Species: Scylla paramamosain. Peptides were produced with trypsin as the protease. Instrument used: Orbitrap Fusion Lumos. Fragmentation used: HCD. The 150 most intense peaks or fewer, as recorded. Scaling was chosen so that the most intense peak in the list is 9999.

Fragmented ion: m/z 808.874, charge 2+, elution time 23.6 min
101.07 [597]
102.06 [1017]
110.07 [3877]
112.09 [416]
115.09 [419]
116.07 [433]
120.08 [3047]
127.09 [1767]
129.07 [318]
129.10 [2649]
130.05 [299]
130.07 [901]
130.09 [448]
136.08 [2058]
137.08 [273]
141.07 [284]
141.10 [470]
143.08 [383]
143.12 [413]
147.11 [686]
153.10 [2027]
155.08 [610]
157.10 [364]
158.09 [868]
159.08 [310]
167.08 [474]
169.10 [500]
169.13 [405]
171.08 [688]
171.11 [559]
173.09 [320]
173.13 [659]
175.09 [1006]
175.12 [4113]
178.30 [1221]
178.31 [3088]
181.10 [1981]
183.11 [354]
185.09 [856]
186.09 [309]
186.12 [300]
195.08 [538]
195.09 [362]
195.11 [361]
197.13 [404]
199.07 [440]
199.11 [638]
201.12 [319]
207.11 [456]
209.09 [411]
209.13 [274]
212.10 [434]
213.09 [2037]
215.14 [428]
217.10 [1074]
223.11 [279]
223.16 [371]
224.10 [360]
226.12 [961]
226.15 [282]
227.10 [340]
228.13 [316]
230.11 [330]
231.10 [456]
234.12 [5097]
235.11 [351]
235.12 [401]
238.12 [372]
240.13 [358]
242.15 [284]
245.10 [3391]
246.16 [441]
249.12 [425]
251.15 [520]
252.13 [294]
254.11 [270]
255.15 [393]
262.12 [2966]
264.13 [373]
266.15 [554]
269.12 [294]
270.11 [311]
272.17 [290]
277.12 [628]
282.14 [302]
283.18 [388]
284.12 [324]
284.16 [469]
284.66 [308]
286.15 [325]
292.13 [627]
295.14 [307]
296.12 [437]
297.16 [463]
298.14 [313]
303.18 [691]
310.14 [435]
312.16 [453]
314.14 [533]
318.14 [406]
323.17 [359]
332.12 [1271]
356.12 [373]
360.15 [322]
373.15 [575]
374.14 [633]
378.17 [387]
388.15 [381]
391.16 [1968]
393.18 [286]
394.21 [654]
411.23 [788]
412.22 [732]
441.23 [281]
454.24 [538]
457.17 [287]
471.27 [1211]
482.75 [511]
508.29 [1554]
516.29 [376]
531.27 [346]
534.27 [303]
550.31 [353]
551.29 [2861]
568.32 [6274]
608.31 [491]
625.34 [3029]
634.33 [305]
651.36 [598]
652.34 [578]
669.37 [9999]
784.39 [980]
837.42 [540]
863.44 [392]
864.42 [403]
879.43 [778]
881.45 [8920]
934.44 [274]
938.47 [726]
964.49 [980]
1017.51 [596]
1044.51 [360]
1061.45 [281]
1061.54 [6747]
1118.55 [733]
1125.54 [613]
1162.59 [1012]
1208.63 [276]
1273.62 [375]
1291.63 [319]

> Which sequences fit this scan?
* NFETPM[+15.9949]PDTPPAGAR (fairly confident)
* NFETP[+15.9949]MPDTPPAGAR (doubtful)

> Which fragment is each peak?
101.07 [internal AG-CO], 102.06 [E immonium], 112.09 [R-NH3 immonium], 120.08 [F immonium], 129.07 [internal AG], 141.10 [internal PA-CO], 158.09 [y1-NH3+], 169.10 [internal PA], 171.11 [internal TP-CO], 175.12 [y1+], 181.10 [internal TP-H2O], 185.09 [internal PD-CO], 195.11 [internal PP], 199.11 [internal TP], 213.09 [internal PD], 226.12 [internal PAG], 231.10 [internal ET], 234.12 [a2+], 245.10 [b2-NH3+], 246.16 [y2+], 249.12 [internal FE-CO], 262.12 [b2+], 266.15 [internal PPA], 277.12 [internal FE], 286.15 [y3-NH3+], 296.12 [internal PDT-H2O], 297.16 [internal PAGA], 303.18 [y3+], 314.14 [internal PDT], 323.17 [internal PPAG], 360.15 [internal FET-H2O], 373.15 [b3-H2O+], 374.14 [b3-NH3+], 378.17 [internal FET], 391.16 [b3+], 394.21 [internal PPAGA], 441.23 [y9++], 454.24 [y5-NH3+], 457.17 [internal PM[+15.9949]PD], 471.27 [y5+], 551.29 [y6-NH3+], 568.32 [y6+], 651.36 [y7-H2O+], 652.34 [y7-NH3+], 669.37 [y7+], 784.39 [y8+], 863.44 [y9-H2O+], 864.42 [y9-NH3+], 881.45 [y9+], 964.49 [y10-CH4SO+], 1061.54 [y11-CH4SO+], 1125.54 [y11+], 1162.59 [y12-CH4SO+], 1291.63 [y13-CH4SO+]

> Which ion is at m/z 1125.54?
Ion y11+ is the peak at m/z 1125.54: the last 11 residues (PMPDTPPAGAR), charge 1+.